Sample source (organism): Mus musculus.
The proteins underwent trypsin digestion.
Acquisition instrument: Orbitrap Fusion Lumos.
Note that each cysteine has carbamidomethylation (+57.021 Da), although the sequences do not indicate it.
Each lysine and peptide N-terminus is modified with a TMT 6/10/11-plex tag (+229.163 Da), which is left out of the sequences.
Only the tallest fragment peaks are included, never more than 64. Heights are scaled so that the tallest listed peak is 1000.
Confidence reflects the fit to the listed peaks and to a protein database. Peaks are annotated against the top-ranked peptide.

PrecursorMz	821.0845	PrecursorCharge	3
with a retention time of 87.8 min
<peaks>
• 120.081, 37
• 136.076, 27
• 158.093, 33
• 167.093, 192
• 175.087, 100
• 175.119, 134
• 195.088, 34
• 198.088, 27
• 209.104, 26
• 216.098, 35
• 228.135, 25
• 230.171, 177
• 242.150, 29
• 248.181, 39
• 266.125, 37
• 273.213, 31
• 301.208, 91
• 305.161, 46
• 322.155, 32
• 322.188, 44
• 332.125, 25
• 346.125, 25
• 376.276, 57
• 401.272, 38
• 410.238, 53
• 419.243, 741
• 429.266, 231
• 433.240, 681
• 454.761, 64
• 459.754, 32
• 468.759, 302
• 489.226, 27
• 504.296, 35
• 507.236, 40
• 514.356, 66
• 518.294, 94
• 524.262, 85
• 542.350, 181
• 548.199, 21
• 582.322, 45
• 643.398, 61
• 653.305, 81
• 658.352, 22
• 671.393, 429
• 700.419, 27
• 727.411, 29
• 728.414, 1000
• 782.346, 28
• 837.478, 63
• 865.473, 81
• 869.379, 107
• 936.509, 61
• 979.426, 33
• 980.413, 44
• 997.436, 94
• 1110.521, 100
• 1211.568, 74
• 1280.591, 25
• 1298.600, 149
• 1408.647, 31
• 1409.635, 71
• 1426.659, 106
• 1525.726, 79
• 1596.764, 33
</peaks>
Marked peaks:
| m/z | ion |
|---|---|
| 175.119 | y1 |
| 322.188 | y2 |
| 524.262 | y3 |
| 653.305 | y4 |
| 782.346 | y5 |
| 869.379 | y6 |
| 997.436 | y7 |
| 1110.521 | y8 |
| 1211.568 | y9 |
| 1298.600 | y10 |
| 1426.659 | y11 |
| 1525.726 | y12 |
| 1596.764 | y13 |
| 301.208 | b1 |
| 429.266 | b2 |
| 542.350 | b3 |
| 671.393 | b4 |
| 728.414 | b5 |
| 865.473 | b6 |
| 433.240 | b6++ |
| 936.509 | b7 |
| 468.759 | b7++ |
| 518.294 | b8++ |
| 582.322 | b9++ |
| 158.093 | y1-NH3 |
| 305.161 | y2-NH3 |
| 507.236 | y3-NH3 |
| 979.426 | y7-H2O |
| 980.413 | y7-NH3 |
| 1280.591 | y10-H2O |
| 1408.647 | y11-H2O |
| 1409.635 | y11-NH3 |
| 459.754 | b7-H2O++ |
| 273.213 | a1 |
| 401.272 | a2 |
| 514.356 | a3 |
| 643.398 | a4 |
| 700.419 | a5 |
| 837.478 | a6 |
| 167.093 | int(GH-CO) |
| 195.088 | int(GH) |
| 198.088 | int(QS-H2O) |
| 209.104 | int(HA) |
| 216.098 | int(QS) |
| 228.135 | int(VQ) |
| 242.150 | int(QL) |
| 266.125 | int(GHA) |
| 332.125 | int(EW[Oxidation]) |
| 346.125 | int(SEE) |
| 548.199 | int(SEEW[Oxidation]) |
| 120.081 | imm F |
| 230.171 | whole tag |
Proposed peptide: AQLEGHAVQSTLQSEEW[Oxidation]FR
Probability correct: 90%
Calculated monoisotopic mass: 2460.2236 Da
Precursor error: +3.3 ppm
Explained intensity: 82%
Source protein: Neurofilament heavy polypeptide (Nefh, P19246)
Measured neutral mass: 2460.232 Da